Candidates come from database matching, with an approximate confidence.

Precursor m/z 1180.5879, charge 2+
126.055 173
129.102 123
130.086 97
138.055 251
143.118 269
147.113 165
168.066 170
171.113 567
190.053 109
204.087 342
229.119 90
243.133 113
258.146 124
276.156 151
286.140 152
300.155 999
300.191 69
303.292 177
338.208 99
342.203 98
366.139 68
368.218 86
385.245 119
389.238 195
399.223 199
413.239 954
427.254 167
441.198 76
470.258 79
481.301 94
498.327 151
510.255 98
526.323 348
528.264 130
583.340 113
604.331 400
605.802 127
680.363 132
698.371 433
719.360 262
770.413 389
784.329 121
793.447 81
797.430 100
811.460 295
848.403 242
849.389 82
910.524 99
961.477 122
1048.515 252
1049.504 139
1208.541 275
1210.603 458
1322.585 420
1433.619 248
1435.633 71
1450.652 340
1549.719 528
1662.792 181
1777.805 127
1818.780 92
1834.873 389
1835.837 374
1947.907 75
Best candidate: AVELLGDIVQNC[Carbamidomethyl]SLEDSQIEK (confidence 0.99)
Modified residues: carbamidomethylation on C12 | Calculated monoisotopic mass: 2359.1577 Da | Backbone bonds with an ion: 18 of 20 | Source protein: Cytochrome b-c1 complex subunit 1, mitochondrial (UQCRC1, P31930) | Position in protein: 143-163
Annotated peaks:
- y1, 147.113
- y2, 276.156
- y3, 389.238
- y5, 604.331
- y6, 719.360
- y7, 848.403
- y8, 961.477
- y9, 1048.515
- y10, 1208.541
- y11, 1322.585
- y12, 1450.652
- y13, 1549.719
- y14, 1662.792
- y15, 1777.805
- y16, 1834.873
- y17, 1947.907
- b2, 171.113
- b3, 300.155
- b4, 413.239
- b5, 526.323
- b6, 583.340
- b7, 698.371
- b8, 811.460
- b9, 910.524
- y1-H2O, 129.102
- y1-NH3, 130.086
- y2-H2O, 258.146
- y12-NH3, 1433.619
- b7-H2O, 680.363
- b8-H2O, 793.447
- a2, 143.118
- a4, 385.245
- a5, 498.327
- int(VE), 229.119
- int(EL), 243.133
- int(LGD), 286.140
- int(VEL), 342.203
- int(LLGD), 399.223

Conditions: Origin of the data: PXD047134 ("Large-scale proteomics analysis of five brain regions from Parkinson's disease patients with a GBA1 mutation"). Sample organism: Homo sapiens. Sample details: material: brain tissue; clinical group: control. enzyme=trypsin. Run on Q Exactive HF, fragmented with HCD.